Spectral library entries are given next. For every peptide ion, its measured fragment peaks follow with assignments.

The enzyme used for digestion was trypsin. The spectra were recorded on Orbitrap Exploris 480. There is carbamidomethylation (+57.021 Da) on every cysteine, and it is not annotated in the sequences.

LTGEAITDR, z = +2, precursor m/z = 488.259
110.071	8	?
129.102	9	?
130.086	4	?
136.076	13	?
142.123	9	?
147.113	6	?
152.107	4	?
159.076	4	int(TG)
169.134	4	?
175.119	14	y1+
187.071	3	int(GE)
187.144	19	a2+
197.129	3	b2-H2O+
201.123	39	?
215.139	10	b2+
229.119	4	?
229.155	3	?
254.150	4	b3-H2O+
294.181	3	?
374.166	3	y3-NH3+
391.194	10	y3+
425.178	3	?
431.240	4	?
453.173	7	?
478.214	3	?
504.277	14	y4+
560.282	4	?
572.245	5	?
575.314	35	y5+
600.241	8	?
641.276	4	?
704.357	11	y6+
717.304	3	?
728.337	3	?
743.369	3	y7-H2O+
746.346	39	?
761.378	100	y7+
844.417	3	y8-H2O+
862.426	51	y8+
872.409	9	?
Match probability: 99%

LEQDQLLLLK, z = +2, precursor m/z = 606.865
110.071	28	?
120.081	100	?
129.102	36	y1-H2O+
130.086	19	y1-NH3+
136.076	42	?
143.118	29	?
147.113	36	y1+
175.119	16	?
199.181	27	?
201.124	22	?
215.139	60	a2+
219.149	17	?
233.165	21	?
243.134	25	b2+
244.166	15	?
247.145	16	?
260.197	21	y2+
319.111	34	?
355.125	15	?
373.281	24	y3+
376.186	19	?
378.208	16	?
399.167	20	?
432.195	27	?
468.209	15	b4-H2O+
486.365	23	y4+
677.322	15	?
748.365	27	?
755.408	42	?
819.399	64	?
842.535	36	y7+
846.406	26	?
952.474	20	?
952.583	23	y8-H2O+
953.577	24	?
959.490	23	?
966.468	27	?
970.594	45	y8+
1030.520	21	?
1099.636	20	y9+
Match probability: 99%